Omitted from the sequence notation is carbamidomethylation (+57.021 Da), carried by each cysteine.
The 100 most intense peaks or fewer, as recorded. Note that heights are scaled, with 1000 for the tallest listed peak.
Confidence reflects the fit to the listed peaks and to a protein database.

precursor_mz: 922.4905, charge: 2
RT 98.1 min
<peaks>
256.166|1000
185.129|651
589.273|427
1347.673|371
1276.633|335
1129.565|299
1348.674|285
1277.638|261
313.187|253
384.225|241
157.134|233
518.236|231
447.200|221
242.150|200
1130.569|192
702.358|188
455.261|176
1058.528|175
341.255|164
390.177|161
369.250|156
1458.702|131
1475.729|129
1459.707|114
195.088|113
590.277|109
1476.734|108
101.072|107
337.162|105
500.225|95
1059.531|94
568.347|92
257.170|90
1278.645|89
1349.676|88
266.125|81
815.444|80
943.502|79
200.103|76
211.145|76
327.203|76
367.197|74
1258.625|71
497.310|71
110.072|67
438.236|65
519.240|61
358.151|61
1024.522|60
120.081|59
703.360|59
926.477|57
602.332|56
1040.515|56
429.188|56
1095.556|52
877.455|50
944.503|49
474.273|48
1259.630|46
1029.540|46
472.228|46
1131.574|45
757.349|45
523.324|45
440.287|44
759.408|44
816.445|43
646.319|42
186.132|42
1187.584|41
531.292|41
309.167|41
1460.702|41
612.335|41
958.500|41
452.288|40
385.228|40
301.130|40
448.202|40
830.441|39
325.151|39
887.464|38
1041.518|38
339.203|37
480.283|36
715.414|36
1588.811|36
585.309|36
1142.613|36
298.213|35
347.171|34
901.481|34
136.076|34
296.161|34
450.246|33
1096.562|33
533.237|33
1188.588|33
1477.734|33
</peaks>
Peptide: IAALQAFADQLIAAGHYA (confidence 99%)
Modifications: none; Formula: C85H130N22O24; Monoisotopic mass: 1842.9628 Da; Error: +2.0 ppm; From protein: Spectrin alpha chain, non-erythrocytic 1 (SPTAN1, Q13813); Location: 1501-1518; Measured neutral mass: 1842.966 Da
Assigned peaks:
Imm-Q 101.072
Imm-H 110.072
Imm-F 120.081
Imm-Y 136.076
a2 157.134
b2 185.129
b2 13C 186.132
int. GH 195.088
int. QA 200.103
int. LQ 242.150
b3 256.166
b3 13C 257.170
int. AGH 266.125
int. LIA 298.213
int. HY 301.130
int. ALQ 313.187
int. AAGH 337.162
a4 341.255
int. QAF 347.171
int. GHY 358.151
b4 369.250
int. AALQ 384.225
int. AALQ 13C 385.228
y3 390.177
y4-H2O 429.188
y4 447.200
y4 13C 448.202
b5-NH3 480.283
b5 497.310
y5 518.236
y5 13C 519.240
b6 568.347
y6 589.273
y6 13C 590.277
y7 702.358
y7 13C 703.360
b7 715.414
y8 815.444
y8 13C 816.445
b9 901.481
y9-NH3 926.477
y9 943.502
y9 13C 944.503
b10 1029.540
y10-H2O 1040.515
y10-H2O 13C 1041.518
y10 1058.528
y10 13C 1059.531
y11 1129.565
y11 13C 1130.569
y11 13C2 1131.574
b11 1142.613
y12-H2O 1258.625
y12-H2O 13C 1259.630
y12 1276.633
y12 13C 1277.638
y12 13C2 1278.645
y13 1347.673
y13 13C 1348.674
y13 13C2 1349.676
y14-NH3 1458.702
y14-NH3 13C 1459.707
y14-NH3 13C2 1460.702
y14 1475.729
y14 13C 1476.734
y14 13C2 1477.734
y15 1588.811

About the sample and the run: The origin of the sample is Homo sapiens. Experimental condition: material: saliva; clinical group: healthy; fraction: 2. Precursor fragmentation: HCD.